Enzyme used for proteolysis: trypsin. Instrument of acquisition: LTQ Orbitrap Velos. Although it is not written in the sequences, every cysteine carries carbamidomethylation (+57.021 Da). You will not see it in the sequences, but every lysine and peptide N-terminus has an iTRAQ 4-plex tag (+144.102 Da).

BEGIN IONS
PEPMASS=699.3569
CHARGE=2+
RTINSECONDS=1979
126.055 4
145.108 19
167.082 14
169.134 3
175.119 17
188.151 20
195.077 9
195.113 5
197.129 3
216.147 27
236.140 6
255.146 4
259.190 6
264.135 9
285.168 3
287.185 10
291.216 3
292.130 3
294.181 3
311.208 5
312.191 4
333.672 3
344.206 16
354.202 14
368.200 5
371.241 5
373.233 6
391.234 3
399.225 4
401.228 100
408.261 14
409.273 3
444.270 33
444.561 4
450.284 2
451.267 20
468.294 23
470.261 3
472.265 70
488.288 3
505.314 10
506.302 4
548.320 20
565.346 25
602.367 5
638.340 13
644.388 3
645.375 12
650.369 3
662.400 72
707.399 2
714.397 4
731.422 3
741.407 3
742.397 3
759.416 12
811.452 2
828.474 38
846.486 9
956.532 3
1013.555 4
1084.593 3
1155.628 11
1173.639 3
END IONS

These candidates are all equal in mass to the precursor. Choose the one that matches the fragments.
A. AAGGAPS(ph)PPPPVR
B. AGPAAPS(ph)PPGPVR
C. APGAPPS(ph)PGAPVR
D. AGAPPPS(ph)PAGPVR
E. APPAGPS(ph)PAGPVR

AAGGAPS(ph)PPPPVR, listed as A. Matched fragment ions of the b and y series: 10 for A, 3 for B, 3 for C, 4 for D and 3 for E.

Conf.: 99%
Peaks accounted for:
y1	175.119
y3	371.241
y4	468.294
y5	565.346
y6	662.400
b1	216.147
b2	287.185
b3	344.206
b4	401.228
b5	472.265
y4-H2O	450.284
y4-NH3	451.267
y5-NH3	548.320
y6-NH3	645.375
y7-H3PO4	731.422
y8-H3PO4	828.474
y10-H3PO4	956.532
y11-H3PO4	1013.555
y12-H3PO4	1084.593
b7-H3PO4	638.340
a1	188.151
a2	259.190
a4	373.233
a5	444.270
p-H3PO4^2	650.369
internal PV-CO	169.134
internal PP	195.113
internal PV	197.129
internal PPV	294.181
internal PPPV	391.234
internal PPPPV	488.288
whole tag	145.108